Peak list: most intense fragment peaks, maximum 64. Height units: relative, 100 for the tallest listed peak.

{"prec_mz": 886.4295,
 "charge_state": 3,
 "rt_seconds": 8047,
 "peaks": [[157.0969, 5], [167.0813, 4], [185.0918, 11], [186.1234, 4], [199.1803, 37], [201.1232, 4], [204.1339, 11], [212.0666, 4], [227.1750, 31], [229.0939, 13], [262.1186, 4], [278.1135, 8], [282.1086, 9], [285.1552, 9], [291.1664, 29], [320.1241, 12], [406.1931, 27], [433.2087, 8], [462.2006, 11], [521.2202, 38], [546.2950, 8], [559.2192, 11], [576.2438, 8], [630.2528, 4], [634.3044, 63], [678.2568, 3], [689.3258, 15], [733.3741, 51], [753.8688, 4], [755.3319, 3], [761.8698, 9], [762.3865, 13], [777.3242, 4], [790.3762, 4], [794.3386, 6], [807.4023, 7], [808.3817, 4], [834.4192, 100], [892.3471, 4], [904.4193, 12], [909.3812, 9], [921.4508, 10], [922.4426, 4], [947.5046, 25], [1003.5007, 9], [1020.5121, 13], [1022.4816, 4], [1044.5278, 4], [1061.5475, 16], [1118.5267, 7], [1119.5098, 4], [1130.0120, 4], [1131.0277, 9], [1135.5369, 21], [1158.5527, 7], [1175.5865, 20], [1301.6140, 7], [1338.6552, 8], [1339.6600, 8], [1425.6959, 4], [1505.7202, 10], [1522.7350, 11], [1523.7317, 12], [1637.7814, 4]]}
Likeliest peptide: ILFGDFNNVDPSYNNLTVLDDSGK
Confidence in the match: 0.99
Modified residues: none | Theoretical neutral mass: 2656.2657 Da | Precursor mass error: +0.4 ppm | Matched intensity: 86% | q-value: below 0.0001 | Protein: Prepilin-type N-terminal cleavage/methylation domain-containing protein (Bd2210, Q6ML13) | Protein positions: 58-81 | Measured neutral mass: 2656.267 Da
Matched peaks: y8 (834.42) | y6 (634.30) | y7 (733.37) | y5 (521.22) | a2 (199.18) | b2 (227.18) | y3 (291.17) | y4 (406.19) | y9 (947.50) | b10 (1135.54) | y11 (1175.59) | y10 (1061.55) | int(PSYNNL) (689.33) | int(NN) (229.09) | b9 (1020.51) | b8-NH3 (904.42) | y14 M+1 (1523.73) | int(FGD) (320.12) | int(PSYN) (462.20) | int(PS) (185.09) | y14 (1522.74) | y2 (204.13) | b8 (921.45) | y14-NH3 (1505.72) | b9-NH3 (1003.50) | y14^2 (761.87) | b5 (546.30) | y12 M+1 (1339.66) | int(YN) (278.11) | y12 (1338.66) | int(PSYNN) (576.24) | int(LFGD) (433.21) | b12-H2O (1301.61) | y11-NH3 (1158.55) | b10-NH3 (1118.53) | b7 (807.40) | int(PS-CO) (157.10) | y10-NH3 (1044.53) | b7-NH3 (790.38) | y15 (1637.78) | int(TV) (201.12) | int(FN) (262.12) | y2-H2O (186.12) | int(PS-H2O) (167.08) | y13 (1425.70)

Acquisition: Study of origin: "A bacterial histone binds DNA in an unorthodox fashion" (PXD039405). Digestion protease: trypsin. How were the ions fragmented? By HCD.